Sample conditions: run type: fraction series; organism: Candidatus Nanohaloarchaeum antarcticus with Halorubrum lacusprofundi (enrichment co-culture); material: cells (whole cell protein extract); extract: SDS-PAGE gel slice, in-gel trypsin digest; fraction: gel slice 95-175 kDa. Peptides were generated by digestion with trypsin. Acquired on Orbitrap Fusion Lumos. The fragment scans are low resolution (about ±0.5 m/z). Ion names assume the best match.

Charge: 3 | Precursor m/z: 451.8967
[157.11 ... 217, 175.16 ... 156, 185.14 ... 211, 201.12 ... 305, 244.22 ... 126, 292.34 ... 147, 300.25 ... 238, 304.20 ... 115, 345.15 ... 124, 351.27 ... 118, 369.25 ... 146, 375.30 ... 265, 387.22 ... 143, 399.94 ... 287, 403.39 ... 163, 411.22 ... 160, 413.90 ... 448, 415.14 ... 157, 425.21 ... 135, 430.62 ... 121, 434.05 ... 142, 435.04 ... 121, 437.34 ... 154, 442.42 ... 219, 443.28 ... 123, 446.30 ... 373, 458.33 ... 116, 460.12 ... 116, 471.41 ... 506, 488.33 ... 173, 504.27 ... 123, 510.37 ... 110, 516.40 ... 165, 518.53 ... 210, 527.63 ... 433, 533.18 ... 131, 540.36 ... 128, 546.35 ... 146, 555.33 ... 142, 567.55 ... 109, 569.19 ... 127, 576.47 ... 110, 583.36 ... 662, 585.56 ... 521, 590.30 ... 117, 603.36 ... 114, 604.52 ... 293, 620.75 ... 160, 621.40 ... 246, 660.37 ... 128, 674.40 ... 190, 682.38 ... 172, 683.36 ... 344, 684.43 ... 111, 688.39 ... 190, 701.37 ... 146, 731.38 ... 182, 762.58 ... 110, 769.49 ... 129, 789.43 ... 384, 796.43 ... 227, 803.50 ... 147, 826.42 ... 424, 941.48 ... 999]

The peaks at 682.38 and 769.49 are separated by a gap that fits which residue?
Spacing 87.11 -> serine (S), residue mass 87.03.

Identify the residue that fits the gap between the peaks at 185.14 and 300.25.
Taking the difference yields 115.11, in agreement with aspartate (D), residue mass 115.03.

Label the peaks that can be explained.
ion	m/z
a2 or y1-H2O	157.11
y1	175.16
b2	185.14
y5²⁺	292.34
b3	300.25
y2	304.20
y3	375.30
y8²⁺	413.90
y4	446.30
y9²⁺	471.41
y10²⁺	527.63
y5	583.36
y11²⁺	585.56
b12²⁺	590.30
y6	682.38
y7	769.49
y8	826.42
y9	941.48

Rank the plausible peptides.
1. LADIDGSVHAAER, probability 0.99

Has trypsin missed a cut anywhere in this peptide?
None were missed.